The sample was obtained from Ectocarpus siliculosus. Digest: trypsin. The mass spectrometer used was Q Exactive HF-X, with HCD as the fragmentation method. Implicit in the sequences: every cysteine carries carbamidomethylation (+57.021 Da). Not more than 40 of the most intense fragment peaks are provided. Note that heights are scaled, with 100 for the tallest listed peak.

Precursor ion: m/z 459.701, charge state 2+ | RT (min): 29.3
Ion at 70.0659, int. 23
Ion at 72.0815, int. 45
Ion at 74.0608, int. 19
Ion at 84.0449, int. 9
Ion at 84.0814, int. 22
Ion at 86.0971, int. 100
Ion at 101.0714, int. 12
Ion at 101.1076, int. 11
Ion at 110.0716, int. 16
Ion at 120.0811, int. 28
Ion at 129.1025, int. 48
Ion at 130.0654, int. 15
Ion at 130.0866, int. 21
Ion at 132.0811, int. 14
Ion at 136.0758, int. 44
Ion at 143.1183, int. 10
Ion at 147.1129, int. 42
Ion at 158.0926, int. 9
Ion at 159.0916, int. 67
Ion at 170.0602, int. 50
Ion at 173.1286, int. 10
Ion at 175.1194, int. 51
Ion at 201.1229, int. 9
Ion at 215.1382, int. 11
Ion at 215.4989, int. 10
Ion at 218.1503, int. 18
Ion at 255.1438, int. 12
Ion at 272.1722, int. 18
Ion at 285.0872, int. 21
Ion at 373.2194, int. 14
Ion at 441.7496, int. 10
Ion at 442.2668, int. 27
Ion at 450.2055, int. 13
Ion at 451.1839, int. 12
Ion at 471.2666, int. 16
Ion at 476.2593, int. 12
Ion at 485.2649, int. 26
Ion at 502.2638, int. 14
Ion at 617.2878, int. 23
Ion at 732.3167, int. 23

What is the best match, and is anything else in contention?
WDDETPR
Confidence: 99%

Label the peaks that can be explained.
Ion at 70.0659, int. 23 imm. P
Ion at 72.0815, int. 45 ?
Ion at 74.0608, int. 19 imm. T
Ion at 84.0449, int. 9 imm. E-H2O
Ion at 84.0814, int. 22 ?
Ion at 86.0971, int. 100 ?
Ion at 101.0714, int. 12 ?
Ion at 101.1076, int. 11 ?
Ion at 110.0716, int. 16 ?
Ion at 120.0811, int. 28 ?
Ion at 129.1025, int. 48 ?
Ion at 130.0654, int. 15 ?
Ion at 130.0866, int. 21 ?
Ion at 132.0811, int. 14 ?
Ion at 136.0758, int. 44 ?
Ion at 143.1183, int. 10 ?
Ion at 147.1129, int. 42 ?
Ion at 158.0926, int. 9 y1-NH3
Ion at 159.0916, int. 67 imm. W
Ion at 170.0602, int. 50 ?
Ion at 173.1286, int. 10 ?
Ion at 175.1194, int. 51 y1
Ion at 201.1229, int. 9 ?
Ion at 215.1382, int. 11 ?
Ion at 215.4989, int. 10 ?
Ion at 218.1503, int. 18 ?
Ion at 255.1438, int. 12 y2-NH3
Ion at 272.1722, int. 18 y2
Ion at 285.0872, int. 21 ?
Ion at 373.2194, int. 14 y3
Ion at 441.7496, int. 10 ?
Ion at 442.2668, int. 27 ?
Ion at 450.2055, int. 13 ?
Ion at 451.1839, int. 12 prec-NH3²⁺
Ion at 471.2666, int. 16 ?
Ion at 476.2593, int. 12 ?
Ion at 485.2649, int. 26 ?
Ion at 502.2638, int. 14 y4
Ion at 617.2878, int. 23 y5
Ion at 732.3167, int. 23 y6

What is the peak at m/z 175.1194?
The ion y1 gives the peak at m/z 175.1194; it corresponds to the last residue (R), charge 1+.